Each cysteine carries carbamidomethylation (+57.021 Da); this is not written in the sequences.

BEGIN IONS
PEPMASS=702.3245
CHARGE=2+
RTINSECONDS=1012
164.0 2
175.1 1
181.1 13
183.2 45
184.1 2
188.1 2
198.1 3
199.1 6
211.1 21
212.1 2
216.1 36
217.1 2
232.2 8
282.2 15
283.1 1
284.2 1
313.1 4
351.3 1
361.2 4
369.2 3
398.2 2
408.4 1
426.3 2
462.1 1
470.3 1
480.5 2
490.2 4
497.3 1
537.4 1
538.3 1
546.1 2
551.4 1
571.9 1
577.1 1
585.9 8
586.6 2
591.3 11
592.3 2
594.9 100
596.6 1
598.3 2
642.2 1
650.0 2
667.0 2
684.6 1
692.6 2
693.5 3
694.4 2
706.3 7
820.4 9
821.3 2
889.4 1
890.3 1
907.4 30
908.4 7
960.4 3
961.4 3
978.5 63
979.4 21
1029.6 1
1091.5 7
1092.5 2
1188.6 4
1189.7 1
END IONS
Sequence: SQPIASNDTEEGR
Certainty: high
PTMs: none | Matched intensity: 71%
Assignments:
mz,ion
175.1,y1
232.2,y2
361.2,y3
490.2,y4
591.3,y5
706.3,y6
820.4,y7
907.4,y8
978.5,y9
1091.5,y10
1188.6,y11
594.9,y11++
216.1,b2
313.1,b3
426.3,b4
960.4,y9-H2O
961.4,y9-NH3
585.9,y11-H2O++
650.0,y12-H2O++
198.1,b2-H2O
199.1,b2-NH3
693.5,parent-H2O++
592.3,y5 isotope
821.3,y7 isotope
908.4,y8 isotope
979.4,y9 isotope
1092.5,y10 isotope
1189.7,y11 isotope

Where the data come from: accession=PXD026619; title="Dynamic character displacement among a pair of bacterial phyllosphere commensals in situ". The study's record names Rhizobium sp. Leaf68 and Sphingomonas sp. Leaf257. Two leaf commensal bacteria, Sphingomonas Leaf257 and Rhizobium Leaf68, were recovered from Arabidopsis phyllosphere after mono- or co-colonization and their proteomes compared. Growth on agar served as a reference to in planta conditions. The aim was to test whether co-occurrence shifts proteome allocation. Peptides were produced with trypsin as the protease. How were the spectra acquired? On Orbitrap Fusion, using HCD. MS2 resolution: low (0.5 m/z tolerance).